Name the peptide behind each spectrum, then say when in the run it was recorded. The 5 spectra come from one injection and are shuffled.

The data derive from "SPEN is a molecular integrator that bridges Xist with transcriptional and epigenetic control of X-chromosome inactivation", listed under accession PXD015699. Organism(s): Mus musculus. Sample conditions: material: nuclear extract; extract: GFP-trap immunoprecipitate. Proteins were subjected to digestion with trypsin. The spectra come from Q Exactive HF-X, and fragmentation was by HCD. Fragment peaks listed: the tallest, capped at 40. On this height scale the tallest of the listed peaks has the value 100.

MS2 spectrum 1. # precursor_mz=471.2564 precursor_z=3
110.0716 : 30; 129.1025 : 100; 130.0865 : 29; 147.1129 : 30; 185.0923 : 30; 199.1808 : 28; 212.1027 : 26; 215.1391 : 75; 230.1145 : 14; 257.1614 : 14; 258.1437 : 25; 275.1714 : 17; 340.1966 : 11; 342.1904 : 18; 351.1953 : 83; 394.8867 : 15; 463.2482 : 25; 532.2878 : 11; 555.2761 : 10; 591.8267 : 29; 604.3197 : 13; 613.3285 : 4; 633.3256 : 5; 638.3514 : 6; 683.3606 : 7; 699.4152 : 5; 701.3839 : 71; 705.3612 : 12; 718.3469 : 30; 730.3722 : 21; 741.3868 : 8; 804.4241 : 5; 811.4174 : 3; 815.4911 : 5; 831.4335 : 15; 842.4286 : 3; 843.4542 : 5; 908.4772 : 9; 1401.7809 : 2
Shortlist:
  QTPGGKLPKDDQK | firm, 99%
Matched peaks:
129.1025	y1-H2O
147.1129	y1
591.8267	y11^2+
130.0865	y1-NH3
212.1027	b2-H2O
258.1437	y2-NH3
730.3722	y6
275.1714	y2
394.8867	y11^3+
257.1614	y2-H2O
230.1145	b2
340.1966	internal PGGK
843.4542	y7
633.3256	y5
Retention time: 20.2 min

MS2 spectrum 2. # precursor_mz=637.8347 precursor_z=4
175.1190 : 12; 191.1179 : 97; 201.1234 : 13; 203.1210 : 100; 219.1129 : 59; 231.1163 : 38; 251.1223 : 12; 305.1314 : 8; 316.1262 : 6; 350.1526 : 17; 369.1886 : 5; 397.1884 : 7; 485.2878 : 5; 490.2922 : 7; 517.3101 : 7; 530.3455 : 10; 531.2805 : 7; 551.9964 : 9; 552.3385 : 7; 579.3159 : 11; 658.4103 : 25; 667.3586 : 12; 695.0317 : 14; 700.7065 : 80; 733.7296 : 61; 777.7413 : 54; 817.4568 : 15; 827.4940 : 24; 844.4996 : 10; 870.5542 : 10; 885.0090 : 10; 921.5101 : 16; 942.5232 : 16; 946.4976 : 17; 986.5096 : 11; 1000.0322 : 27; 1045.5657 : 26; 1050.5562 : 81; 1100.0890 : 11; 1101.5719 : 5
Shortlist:
  AFMVTDDDIRKQEELVQQVRK | firm, 99%
Matched peaks:
203.1210	internal MV-CO
191.1179	a2
1050.5562	y17^2+
700.7065	y17^3+
733.7296	y18^3+
219.1129	b2
231.1163	internal MV
1000.0322	y16^2+
827.4940	y13^2+
350.1526	b3
942.5232	y15^2+
201.1234	internal VT
1100.0890	y18^2+
885.0090	y14^2+
870.5542	y7
530.3455	y4
551.9964	y13^3+
Retention time: 57.8 min

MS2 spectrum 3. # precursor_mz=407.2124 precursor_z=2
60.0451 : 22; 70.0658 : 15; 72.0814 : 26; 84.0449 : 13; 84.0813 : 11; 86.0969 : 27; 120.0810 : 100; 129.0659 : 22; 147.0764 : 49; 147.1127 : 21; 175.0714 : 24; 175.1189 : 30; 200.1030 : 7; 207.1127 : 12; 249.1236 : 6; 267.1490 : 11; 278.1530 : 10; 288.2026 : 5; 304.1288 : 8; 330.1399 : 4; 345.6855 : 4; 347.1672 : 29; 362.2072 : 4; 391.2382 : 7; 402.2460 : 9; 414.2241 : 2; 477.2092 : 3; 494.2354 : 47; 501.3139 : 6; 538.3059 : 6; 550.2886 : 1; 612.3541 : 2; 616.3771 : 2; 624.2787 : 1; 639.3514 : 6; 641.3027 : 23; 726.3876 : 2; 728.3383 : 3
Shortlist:
  SSTFLMK | firm, 99%
Matched peaks:
120.0810	imm F
147.0764	a2
86.0969	imm L/I
175.0714	b2
60.0451	a1
147.1127	y1
84.0813	imm K-NH3
278.1530	y2
391.2382	y3
249.1236	internal TF
639.3514	y5
538.3059	y4
362.2072	internal TFL
726.3876	y6
Probably mixed in: SSFFGDR/2 at m/z 408.19, with y1 175.1189, y3 347.1672, y4 494.2354, y5 641.3027, y6 728.3383
Retention time: 40.5 min

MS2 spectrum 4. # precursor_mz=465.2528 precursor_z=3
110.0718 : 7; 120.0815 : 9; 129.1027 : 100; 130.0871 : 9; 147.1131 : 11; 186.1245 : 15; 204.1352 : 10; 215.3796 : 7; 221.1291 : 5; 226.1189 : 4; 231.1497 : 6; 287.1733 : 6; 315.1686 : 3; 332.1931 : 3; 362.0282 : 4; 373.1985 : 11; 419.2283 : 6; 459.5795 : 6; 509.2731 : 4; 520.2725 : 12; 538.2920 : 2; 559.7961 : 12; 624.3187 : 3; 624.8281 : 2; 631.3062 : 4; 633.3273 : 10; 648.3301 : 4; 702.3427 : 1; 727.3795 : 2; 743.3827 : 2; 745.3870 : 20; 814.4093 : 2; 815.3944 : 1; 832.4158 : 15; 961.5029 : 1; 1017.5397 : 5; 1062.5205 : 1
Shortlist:
  KFTGKSPQTSQGK | firm, 99%
Matched peaks:
129.1027	y1-H2O
745.3870	y7
186.1245	y2-H2O
832.4158	y8
520.2725	y5
559.7961	y11^2+
373.1985	y7^2+
147.1131	y1
204.1352	y2
633.3273	y12^2+
120.0815	imm F
130.0871	y1-NH3
419.2283	y4
459.5795	precursor-NH3^3+
287.1733	internal TGK
1017.5397	y10
631.3062	y6-NH3
226.1189	internal PQ
648.3301	y6
509.2731	y10^2+
332.1931	y3
624.3187	b12^2+
315.1686	y3-NH3
727.3795	y7-H2O
814.4093	y8-H2O
815.3944	y8-NH3
Retention time: 16.9 min

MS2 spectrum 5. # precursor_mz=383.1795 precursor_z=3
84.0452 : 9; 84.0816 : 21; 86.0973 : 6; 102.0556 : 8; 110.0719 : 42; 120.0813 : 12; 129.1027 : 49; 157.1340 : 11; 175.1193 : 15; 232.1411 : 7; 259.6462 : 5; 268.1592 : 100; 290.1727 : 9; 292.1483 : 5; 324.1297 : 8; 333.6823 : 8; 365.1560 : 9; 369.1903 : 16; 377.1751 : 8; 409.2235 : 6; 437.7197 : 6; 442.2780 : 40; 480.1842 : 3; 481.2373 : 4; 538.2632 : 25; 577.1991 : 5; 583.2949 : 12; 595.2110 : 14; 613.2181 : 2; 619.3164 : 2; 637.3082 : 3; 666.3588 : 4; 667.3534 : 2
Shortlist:
  EGSHSDFRGR | firm, 99%
Matched peaks:
268.1592	y4^2+
110.0719	imm H
369.1903	y6^2+
175.1193	y1
595.2110	b6-H2O
120.0813	imm F
84.0452	imm E-H2O
377.1751	precursor-H2O^3+
102.0556	a1
232.1411	y2
437.7197	y7^2+
259.6462	y4-NH3^2+
292.1483	y7^3+
481.2373	y8^2+
480.1842	b5-H2O
613.2181	b6
Retention time: 16.5 min